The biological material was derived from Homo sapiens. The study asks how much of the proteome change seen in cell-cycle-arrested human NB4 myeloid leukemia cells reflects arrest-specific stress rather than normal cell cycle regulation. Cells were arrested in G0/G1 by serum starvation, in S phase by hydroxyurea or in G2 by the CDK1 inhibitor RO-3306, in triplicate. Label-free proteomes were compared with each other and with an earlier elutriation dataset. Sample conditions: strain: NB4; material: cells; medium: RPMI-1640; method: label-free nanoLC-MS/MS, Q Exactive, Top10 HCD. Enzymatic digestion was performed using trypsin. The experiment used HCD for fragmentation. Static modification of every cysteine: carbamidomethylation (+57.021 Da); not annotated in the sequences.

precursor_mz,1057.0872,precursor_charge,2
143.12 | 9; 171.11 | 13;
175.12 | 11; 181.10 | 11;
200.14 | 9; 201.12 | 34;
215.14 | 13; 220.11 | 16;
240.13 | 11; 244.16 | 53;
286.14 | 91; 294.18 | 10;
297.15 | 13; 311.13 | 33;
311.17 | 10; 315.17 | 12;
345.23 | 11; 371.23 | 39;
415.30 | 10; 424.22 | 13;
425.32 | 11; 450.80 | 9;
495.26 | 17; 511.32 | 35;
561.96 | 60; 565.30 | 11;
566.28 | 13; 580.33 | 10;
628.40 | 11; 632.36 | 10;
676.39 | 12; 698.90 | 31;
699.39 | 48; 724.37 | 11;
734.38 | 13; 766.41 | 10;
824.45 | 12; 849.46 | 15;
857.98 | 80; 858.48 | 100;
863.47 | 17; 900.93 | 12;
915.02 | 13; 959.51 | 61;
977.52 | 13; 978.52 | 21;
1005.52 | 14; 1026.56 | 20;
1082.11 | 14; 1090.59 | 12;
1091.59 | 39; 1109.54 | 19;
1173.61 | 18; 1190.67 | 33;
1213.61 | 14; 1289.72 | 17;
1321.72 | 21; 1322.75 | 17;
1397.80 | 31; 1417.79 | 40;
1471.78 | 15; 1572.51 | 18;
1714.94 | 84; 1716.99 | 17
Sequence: GLDIPTVQVVIN[+0.9840]HNTPGLPK
Probability correct: 98%
Error: +0.9 ppm
Share of listed intensity explained: 40%
Observed mass: 2112.160 Da
Assigned peaks:
y2	244.16
y5	511.32
y8	863.47
y10	1091.59
y12	1289.72
y13	1417.79
y16	1714.94
y16^2	857.98
b2	171.11
b3	286.14
b8	824.45
y16-17^2	849.46
a2	143.12
y16^2 M+1	858.48